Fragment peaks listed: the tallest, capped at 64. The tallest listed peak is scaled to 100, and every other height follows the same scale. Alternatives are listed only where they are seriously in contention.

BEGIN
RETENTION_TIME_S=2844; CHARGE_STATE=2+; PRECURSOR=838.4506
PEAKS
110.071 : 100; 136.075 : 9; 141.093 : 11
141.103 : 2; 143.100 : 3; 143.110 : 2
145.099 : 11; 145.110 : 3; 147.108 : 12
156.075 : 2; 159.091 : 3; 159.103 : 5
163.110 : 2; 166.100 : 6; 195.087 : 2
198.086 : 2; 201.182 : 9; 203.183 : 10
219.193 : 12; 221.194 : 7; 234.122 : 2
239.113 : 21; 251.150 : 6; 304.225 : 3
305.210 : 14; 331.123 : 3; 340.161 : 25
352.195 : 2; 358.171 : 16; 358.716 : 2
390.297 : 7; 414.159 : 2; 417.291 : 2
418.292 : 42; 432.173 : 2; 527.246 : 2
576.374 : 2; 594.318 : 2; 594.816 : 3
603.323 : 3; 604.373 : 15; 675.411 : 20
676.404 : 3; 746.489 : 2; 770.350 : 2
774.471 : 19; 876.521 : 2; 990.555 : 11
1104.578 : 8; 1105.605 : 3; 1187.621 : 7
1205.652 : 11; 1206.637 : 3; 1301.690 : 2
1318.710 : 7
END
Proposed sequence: [iTRAQ8plex]-IWAVTDNTLHTT (firm)
Formula: C68[13C]7H118N19[15N]O23
Calculated monoisotopic mass: 1674.8884 Da
Precursor error: -1.0 ppm
Share of listed intensity explained: 70%
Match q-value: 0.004
Neutral mass: 1674.887 Da
Peptide ends: one end was not made by the enzyme
Residues whose order the peaks leave open: T5-D6, H10-T12
Assigned peaks:
110.071: immonium H
159.091: immonium W
239.113: int(HT)
251.150: int(LH)
305.210: whole tag
331.123: int(TDN)
340.161: y3-H2O
352.195: int(TLH)
358.171: y3
390.297: a1
418.292: b1
432.173: int(TDNT)
576.374: a2
604.373: b2
675.411: b3
774.471: b4
990.555: b6
1104.578: b7
1187.621: b8-H2O
1205.652: b8
1301.690: b9-NH3
1318.710: b9

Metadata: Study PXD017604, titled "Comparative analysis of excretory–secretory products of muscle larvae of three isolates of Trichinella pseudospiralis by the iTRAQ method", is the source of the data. Species: Trichinella pseudospiralis. Protease: trypsin. Instrument = Q Exactive.